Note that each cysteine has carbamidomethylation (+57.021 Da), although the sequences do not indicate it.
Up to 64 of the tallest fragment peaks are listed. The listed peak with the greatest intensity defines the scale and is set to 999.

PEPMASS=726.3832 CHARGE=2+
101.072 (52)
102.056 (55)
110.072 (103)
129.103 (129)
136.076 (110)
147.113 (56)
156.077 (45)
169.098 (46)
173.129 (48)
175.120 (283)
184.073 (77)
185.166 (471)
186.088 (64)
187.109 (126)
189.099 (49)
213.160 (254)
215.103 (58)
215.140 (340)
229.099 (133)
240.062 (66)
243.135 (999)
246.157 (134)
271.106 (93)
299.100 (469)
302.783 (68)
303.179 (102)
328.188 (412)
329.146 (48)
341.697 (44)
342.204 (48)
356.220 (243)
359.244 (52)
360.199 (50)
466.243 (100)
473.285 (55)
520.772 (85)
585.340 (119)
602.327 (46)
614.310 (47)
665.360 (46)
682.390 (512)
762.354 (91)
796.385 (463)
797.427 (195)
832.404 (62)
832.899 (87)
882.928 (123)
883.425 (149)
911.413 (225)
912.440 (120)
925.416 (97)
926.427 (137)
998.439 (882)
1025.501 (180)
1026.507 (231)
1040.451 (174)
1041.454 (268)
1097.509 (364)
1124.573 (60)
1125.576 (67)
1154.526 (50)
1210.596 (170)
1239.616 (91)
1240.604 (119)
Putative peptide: VLDVNDNPPELAR (prob. 0.98)
Modifications: none
Theoretical neutral mass: 1450.7416 Da
Precursor mass error: +7.0 ppm
Explained intensity: 28%
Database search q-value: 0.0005
Annotated peaks: 682.390 (y6); 185.166 (a2); 328.188 (b3); 175.120 (y1); 213.160 (b2); 1026.507 (y9 isotope); 1025.501 (y9); 246.157 (y2); 585.340 (y5); 1125.576 (y10 isotope); 1124.573 (y10); 102.056 (imm. E); 359.244 (y3); 329.146 (DVN internal); 665.360 (y6-NH3); 341.697 (y6^2+)

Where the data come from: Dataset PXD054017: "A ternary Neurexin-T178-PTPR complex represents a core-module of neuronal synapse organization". Organisms in this study: Mus musculus and Rattus norvegicus. The proteins had been digested by trypsin. Fragmentation used: HCD.